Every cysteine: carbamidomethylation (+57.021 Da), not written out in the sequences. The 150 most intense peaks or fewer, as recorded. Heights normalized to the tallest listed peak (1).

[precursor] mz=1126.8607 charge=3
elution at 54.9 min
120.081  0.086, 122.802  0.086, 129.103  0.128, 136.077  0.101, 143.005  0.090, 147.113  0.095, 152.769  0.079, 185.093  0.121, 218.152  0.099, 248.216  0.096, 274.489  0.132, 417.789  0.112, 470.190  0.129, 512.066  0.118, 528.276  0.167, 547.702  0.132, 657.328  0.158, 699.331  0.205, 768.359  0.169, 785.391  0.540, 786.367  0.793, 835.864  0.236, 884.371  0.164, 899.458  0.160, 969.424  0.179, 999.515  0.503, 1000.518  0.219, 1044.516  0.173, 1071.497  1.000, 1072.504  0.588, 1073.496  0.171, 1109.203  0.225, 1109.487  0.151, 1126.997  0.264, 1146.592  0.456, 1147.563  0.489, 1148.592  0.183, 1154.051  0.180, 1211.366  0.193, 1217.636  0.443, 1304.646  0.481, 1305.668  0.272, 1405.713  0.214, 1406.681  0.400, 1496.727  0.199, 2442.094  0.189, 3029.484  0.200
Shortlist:
#1 KTPEGDASPSTPEENETTTTSAFTIQEYFAK isolated at M+1: 90%
Mods: none
Elemental formula: C146H221N35O57
Bonds covered: 13 of 30
Precursor neutral mass: 3377.560 Da (M+1 peak)
Fragment ions: 1071.50 -> b11, 786.37 -> b8, 1072.50 -> b11 M+1, 785.39 -> y6, 999.52 -> y8, 1304.65 -> y11, 1146.59 -> y9, 1217.64 -> y10, 1000.52 -> y8 M+1, 1405.71 -> y12, 699.33 -> b7, 1154.05 -> y20(2+), 768.36 -> b8-18, 528.28 -> y4, 657.33 -> y5, 470.19 -> internal-PEEN, 129.10 -> y1-18, 185.09 -> internal-SP, 136.08 -> imm. Y, 218.15 -> y2, 147.11 -> y1, 120.08 -> imm. F

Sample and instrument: Sample source (organism): Homo sapiens. Protease: trypsin. MS/MS fragmentation: HCD.